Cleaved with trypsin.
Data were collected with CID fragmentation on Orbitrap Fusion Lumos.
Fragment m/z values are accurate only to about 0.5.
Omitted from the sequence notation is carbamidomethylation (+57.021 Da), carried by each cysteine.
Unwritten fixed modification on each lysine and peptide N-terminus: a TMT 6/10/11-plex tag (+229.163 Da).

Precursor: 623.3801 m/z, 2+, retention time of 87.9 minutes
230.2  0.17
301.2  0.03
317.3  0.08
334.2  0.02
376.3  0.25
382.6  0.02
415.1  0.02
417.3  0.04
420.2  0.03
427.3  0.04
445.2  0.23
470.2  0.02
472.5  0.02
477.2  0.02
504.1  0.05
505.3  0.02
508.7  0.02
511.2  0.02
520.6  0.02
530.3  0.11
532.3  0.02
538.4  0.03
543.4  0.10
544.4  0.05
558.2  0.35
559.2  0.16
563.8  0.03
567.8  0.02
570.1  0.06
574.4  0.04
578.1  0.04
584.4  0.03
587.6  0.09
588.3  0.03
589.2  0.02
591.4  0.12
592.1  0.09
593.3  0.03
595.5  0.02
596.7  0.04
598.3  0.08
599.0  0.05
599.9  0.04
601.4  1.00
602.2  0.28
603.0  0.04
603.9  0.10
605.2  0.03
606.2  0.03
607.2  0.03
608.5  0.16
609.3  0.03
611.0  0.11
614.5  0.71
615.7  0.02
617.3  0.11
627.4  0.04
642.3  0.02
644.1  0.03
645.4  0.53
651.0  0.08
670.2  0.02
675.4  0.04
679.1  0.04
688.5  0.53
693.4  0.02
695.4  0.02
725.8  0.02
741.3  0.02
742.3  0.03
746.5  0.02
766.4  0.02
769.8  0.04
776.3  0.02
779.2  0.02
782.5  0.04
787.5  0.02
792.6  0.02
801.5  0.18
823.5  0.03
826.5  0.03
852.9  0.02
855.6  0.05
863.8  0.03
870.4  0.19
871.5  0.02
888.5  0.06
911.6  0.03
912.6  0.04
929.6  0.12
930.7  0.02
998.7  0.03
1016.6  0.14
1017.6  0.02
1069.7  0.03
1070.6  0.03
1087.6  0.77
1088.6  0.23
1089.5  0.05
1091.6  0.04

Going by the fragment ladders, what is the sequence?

Neutral precursor mass: 1244.746 Da, from m/z 623.3801 at charge 2+.

y-ion series, C-terminus onward, starting at 19.018 (water plus a proton):
y1 376.3: +357.3 = K(+229.16)
y3 601.4: +225.1 = possibly P + Q (order not shown)
y4 688.5: +87.1 = S
y5 801.5: +113.0 = L/I
y6 929.6: +128.1 = Q
How far from the last y ion to MH+? 316.2 = S with the terminal +229.16

b ladder from the N-terminus, baseline proton = 1.007:
b1 317.3: +316.3 = S with the terminal +229.16
b2 445.2: +127.9 = Q
b3 558.2: +113.0 = L/I
b4 645.4: +87.2 = S
b6 870.4: +225.0 = possibly P + Q (order not shown)
From the last b ion to the whole peptide (MH+ - H2O): 357.3 = K(+229.16)

Sequence with mass gaps: SQLS[gap 225.0]K. L stands for leucine or isoleucine, which have the same mass.

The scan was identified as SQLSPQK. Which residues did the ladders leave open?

Gap 225.0 -> PQ (225.111)
Its calculated mass is 1244.749 Da, and the precursor gives 1244.746.

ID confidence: 99%
Labelled peaks:
ion	m/z
y3	601.4
precursor-H2O^2	614.5
y4	688.5
b4	645.4
b3	558.2
y1	376.3
b2	445.2
b6	870.4
y5	801.5
b3 iso1	559.2
y6	929.6
a3	530.3
b1	317.3
a2	417.3
y6-NH3	912.6
b2-H2O	427.3
b4-H2O	627.4
y6-H2O	911.6
y3-NH3	584.4
b6 iso1	871.5
y6 iso1	930.7